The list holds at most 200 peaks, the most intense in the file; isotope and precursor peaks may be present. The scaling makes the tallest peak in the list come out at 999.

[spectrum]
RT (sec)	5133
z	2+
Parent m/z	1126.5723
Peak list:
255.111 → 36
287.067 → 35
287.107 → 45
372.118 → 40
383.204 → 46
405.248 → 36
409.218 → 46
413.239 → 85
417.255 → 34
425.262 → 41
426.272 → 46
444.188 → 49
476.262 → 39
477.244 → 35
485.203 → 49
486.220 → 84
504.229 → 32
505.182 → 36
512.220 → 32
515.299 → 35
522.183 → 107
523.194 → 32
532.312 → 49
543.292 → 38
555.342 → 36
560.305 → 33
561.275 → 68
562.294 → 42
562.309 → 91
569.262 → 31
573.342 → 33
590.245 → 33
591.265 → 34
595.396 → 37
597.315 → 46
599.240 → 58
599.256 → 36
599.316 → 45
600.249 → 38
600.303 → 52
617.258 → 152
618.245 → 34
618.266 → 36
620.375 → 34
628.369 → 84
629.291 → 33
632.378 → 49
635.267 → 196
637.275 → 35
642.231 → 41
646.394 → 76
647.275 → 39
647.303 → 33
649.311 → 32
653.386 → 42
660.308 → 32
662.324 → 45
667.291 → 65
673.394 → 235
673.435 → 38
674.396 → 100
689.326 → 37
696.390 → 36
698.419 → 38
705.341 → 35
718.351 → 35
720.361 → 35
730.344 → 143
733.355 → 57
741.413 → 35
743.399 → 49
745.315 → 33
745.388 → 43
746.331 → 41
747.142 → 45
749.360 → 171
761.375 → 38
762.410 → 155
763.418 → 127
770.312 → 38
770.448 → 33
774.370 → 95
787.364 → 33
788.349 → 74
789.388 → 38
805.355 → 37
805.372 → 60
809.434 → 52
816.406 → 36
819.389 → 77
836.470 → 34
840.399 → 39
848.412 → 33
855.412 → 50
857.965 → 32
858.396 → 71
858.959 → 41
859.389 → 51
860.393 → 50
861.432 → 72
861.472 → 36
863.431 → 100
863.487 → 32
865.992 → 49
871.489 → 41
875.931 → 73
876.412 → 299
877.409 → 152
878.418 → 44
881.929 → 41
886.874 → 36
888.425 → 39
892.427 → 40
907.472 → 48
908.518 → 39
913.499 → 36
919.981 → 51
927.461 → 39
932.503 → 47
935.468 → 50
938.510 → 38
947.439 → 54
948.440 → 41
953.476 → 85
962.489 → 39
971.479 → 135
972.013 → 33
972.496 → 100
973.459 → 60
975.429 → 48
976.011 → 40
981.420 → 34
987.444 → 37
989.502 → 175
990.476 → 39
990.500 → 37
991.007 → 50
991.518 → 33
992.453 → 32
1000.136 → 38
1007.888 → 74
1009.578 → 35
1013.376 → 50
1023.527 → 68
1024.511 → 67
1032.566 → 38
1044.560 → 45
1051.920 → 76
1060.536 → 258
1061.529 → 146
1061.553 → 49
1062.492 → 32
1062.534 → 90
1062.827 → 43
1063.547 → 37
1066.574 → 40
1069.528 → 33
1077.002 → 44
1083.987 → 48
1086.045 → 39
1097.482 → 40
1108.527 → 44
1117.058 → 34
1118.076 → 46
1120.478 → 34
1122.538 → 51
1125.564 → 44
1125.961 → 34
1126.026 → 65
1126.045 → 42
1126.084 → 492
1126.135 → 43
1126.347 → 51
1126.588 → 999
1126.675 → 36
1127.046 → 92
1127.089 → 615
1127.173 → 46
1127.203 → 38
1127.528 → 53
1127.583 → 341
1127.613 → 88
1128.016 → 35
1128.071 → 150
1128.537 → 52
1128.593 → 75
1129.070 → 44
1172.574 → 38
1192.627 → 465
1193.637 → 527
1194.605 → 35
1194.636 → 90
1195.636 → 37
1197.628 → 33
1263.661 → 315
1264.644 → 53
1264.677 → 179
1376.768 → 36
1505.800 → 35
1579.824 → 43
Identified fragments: 1193.637: y11+ 13C, 1192.627: y11+, 1263.661: y12+, 876.412: b9+, 1060.536: b11+, 635.267: b6+, 989.502: b10+, 762.410: y7+, 617.258: b6-H2O+, 877.409: b9+ 13C, 730.344: b7-H2O+, 971.479: b10-H2O+, 763.418: y7+ 13C, 522.183: b5+, 1194.636: y11+ 13C2, 858.396: b9-H2O+, 1023.527: y20-H2O++, 805.372: b8+, 865.992: y17++, 932.503: y9+, 1118.076: precursor-NH3++, 878.418: b9+ 13C2, 745.388: y7-NH3+, 562.294: y5+, 990.500: b10+ 13C, 1195.636: y11+ 13C3, 618.266: b6-H2O+ 13C, 861.472: y8+, 1376.768: y13+, 787.364: b8-H2O+, 848.412: a9+
Leading candidate: STMDSILGALAPYAVLSSSNVR
Chance of being right: 0.90
Modified residues: none; Chemical formula: C97H162N26O33S; Share of listed intensity explained: 27%; Bonds covered: 10 of 21; Organism: Homo sapiens; Observed mass: 2251.130 Da; Cleavage: one end was not made by the enzyme

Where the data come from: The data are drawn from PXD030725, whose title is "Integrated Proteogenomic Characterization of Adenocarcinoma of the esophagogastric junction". This sample is of Homo sapiens origin. Tissue ground under liquid nitrogen, lysed, TCA precipitated, trypsin digested; phosphopeptides enriched by IMAC; nanoElute reversed-phase gradient, timsTOF Pro in PASEF mode. The sample: material: esophagogastric junction tissue. Peptides were produced with trypsin as the protease.